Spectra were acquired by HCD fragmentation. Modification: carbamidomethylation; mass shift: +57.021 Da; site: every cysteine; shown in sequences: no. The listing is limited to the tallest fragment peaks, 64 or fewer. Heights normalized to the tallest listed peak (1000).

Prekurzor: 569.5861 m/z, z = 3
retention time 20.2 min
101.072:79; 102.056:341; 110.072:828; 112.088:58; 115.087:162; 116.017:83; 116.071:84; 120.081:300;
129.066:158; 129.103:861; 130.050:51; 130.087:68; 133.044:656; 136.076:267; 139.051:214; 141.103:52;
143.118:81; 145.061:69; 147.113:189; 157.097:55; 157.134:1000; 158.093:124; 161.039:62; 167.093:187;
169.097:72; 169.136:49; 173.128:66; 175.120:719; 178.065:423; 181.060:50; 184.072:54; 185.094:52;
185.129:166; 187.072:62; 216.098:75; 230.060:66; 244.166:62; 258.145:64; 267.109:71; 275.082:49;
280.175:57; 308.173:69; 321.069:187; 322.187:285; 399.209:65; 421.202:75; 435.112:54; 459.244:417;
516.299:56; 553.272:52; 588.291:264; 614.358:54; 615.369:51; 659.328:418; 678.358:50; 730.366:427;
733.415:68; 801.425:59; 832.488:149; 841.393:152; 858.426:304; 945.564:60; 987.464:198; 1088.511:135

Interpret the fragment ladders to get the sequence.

Converting the precursor at m/z 569.5861 (3+) to neutral mass gives 1705.736 Da.

Reading from the C-terminal end, the y series starts at water plus a proton (19.018):
y1 175.120: +156.102 = R
y2 322.187: +147.067 = F
y3 459.244: +137.057 = H
y4 588.291: +129.047 = E
y5 659.328: +71.037 = A
y6 730.366: +71.038 = A
y7 858.426: +128.060 = Q
y8 987.464: +129.038 = E
y9 1088.511: +101.047 = T
From the end of the y ladder to the whole peptide (MH+): 618.23 = a stretch of undetermined residues

Putting the steps together: [618.23 Da]TEQAAEHFR. This is not a full sequence.

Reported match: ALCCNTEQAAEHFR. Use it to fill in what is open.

ALC(+57.02)C(+57.02)N weighs 618.225, for the gap of 618.23.
Total: 1705.730 Da calculated, 1705.736 Da from the precursor.

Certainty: near certain
Peak assignments:
- 175.120: y1
- 322.187: y2
- 459.244: y3
- 588.291: y4
- 659.328: y5
- 730.366: y6
- 858.426: y7
- 987.464: y8
- 1088.511: y9
- 185.129: b2
- 158.093: y1-NH3
- 841.393: y7-NH3
- 421.202: y7-NH3²⁺
- 157.134: a2
- 216.098: internal NT
- 267.109: internal EH
- 275.082: internal CN
- 321.069: internal CC
- 435.112: internal CCN
- 101.072: immonium Q
- 102.056: immonium E
- 110.072: immonium H
- 112.088: immonium R-NH3
- 120.081: immonium F
- 133.044: immonium C(cam)